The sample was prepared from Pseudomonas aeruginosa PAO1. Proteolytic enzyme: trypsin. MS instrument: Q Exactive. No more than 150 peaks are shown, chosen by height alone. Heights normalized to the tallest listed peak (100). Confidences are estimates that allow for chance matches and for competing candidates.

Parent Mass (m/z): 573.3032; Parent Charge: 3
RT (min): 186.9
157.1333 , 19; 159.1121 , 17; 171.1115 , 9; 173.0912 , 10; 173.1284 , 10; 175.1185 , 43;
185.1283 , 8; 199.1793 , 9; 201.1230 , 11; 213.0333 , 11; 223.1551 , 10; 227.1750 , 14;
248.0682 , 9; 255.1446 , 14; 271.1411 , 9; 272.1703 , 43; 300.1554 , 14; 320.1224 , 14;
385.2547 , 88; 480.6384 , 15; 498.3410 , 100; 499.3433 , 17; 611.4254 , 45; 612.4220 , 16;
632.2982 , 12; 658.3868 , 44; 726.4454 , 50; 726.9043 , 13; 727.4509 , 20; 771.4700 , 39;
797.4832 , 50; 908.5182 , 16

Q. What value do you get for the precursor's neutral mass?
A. The calculation (m/z − 1.00728) × 3 returns 1716.888 Da.

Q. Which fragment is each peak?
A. 175.1185 -> y1 +R; 272.1703 -> y2 +P; 385.2547 -> y3 +L; 498.3410 -> y4 +I; 611.4254 -> y5 +L; 726.4454 -> y6 +D; 797.4832 -> y7 +A; 320.1224 -> b3 +FDG; 632.2982 -> b6 +LQA; 255.1446 -> y2-NH3; 171.1115 -> int GL; 199.1793 -> int LI-CO; 227.1750 -> int LI; 271.1411 -> int QAA; 300.1554 -> int ADL; 499.3433 -> y4 M+1; 727.4509 -> y6 M+1

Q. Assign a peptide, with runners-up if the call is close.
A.
  FDGLQAASMADLILPR (0.99)

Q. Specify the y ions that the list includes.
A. y1, y2, y3, y4, y5, y6 and y7.

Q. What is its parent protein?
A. Histidinol dehydrogenase (hisD, Q9HVW9), residues 61 to 76.

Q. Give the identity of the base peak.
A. m/z 498.3410 is assigned as y4, that is, the last 4 residues (ILPR), charge 1+.